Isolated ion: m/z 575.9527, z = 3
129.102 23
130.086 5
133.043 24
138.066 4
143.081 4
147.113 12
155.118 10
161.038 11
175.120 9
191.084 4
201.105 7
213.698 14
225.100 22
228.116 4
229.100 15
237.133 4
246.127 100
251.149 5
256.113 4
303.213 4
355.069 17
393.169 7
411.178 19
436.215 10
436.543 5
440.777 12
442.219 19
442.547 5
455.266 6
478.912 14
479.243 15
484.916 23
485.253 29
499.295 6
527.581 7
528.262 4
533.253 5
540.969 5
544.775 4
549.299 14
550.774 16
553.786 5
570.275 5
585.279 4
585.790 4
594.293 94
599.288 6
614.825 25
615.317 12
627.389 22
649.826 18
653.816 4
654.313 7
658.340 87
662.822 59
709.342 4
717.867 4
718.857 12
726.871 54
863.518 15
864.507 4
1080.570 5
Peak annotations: 147.113 y(1) +K, 303.213 y(2) +R, 627.389 y(5) +PVQ, 440.777 y(7)++ +PR, 549.299 y(9)++ +GC(cam), 614.825 y(10)++ +M, 658.340 y(11)++ +S, 726.871 y(12)++ +H, 484.916 y(12)+++, 411.178 b(3) +C(cam)LH, 129.102 y(1)-H2O, 130.086 y(1)-NH3, 863.518 y(7)-NH3, 1080.570 y(9)-NH3, 649.826 y(11)-NH3++, 717.867 y(12)-H2O++, 256.113 b(2)-H2O, 393.169 b(3)-H2O, 133.043 a(1), 246.127 a(2), 570.275 precursor-NH3+++, 225.100 internal HS, 251.149 internal LH, 485.253 y(12)+++ isotope
Possible identities:
* C(cam)LHSMGC(cam)PRPVQRK (prob. 99%)
Modified residues: carbamidomethylation on C1 and carbamidomethylation on C7 | Formula: C70H120N26O19S3 | Precursor mass error: -1.3 ppm | Backbone bonds with an ion: 8 of 13 | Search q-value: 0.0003 | Protein's organism: Dreissena polymorpha | Precursor neutral mass: 1724.836 Da

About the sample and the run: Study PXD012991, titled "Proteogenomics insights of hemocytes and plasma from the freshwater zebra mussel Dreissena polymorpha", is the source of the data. Sample: Dreissena polymorpha. Peptides were generated by digestion with trypsin. The instrument in this experiment was Q Exactive.